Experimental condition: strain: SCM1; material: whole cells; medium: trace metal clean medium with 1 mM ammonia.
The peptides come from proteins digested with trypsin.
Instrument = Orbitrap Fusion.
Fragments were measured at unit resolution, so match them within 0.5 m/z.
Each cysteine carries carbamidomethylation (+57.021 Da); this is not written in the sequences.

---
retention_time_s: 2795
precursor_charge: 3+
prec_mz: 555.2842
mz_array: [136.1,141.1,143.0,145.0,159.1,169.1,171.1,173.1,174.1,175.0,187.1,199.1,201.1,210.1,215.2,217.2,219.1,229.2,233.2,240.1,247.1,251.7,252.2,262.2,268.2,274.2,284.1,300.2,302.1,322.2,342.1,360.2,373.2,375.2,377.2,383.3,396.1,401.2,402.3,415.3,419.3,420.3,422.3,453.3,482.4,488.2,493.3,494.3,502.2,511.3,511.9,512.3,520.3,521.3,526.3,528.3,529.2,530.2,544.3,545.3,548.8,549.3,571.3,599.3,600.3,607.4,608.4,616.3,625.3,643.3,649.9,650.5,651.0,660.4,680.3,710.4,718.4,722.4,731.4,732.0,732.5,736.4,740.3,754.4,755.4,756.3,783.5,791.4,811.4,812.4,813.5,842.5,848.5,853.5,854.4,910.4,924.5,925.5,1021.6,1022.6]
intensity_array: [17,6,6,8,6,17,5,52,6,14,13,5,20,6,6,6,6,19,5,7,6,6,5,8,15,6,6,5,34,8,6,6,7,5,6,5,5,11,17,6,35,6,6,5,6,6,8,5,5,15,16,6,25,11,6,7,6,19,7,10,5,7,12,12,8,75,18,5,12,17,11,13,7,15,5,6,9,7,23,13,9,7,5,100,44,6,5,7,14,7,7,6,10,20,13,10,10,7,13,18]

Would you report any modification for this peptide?
No, there is none to report.

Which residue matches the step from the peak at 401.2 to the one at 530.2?
Delta = 129.0; match: glutamate (E) (residue mass 129.0).

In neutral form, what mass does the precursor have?
1662.831 Da, found by subtracting 1.00728 from the m/z and multiplying the difference by 3.

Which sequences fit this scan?
DGEVELPAVFSTPFR (confident)

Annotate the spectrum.
b2	173.1
y1	175.0
a3	274.2
b3-18	284.1
b3	302.1
y2	322.2
b4	401.2
y3-17	402.3
y3	419.3
y3 13C	420.3
y9^2	511.3
y4	520.3
y4 13C	521.3
b5	530.2
y5	607.4
y5 13C	608.4
b6-18	625.3
b6	643.3
b7-18	722.4
y6	754.4
y6 13C	755.4
b8	811.4
b8 13C	812.4
y7	853.5
y7 13C	854.4
b9	910.4
y8	924.5
y8 13C	925.5
y9	1021.6

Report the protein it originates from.
Large ribosomal subunit protein uL4 (rpl4, A9A5J3), residues 14 to 28.

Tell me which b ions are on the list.
b2, b3, b4, b5, b6, b8 and b9.

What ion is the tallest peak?
The peak at m/z 754.4 comes from y6, that is, the last 6 residues (FSTPFR), charge 1+.

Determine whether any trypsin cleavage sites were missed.
No site was missed.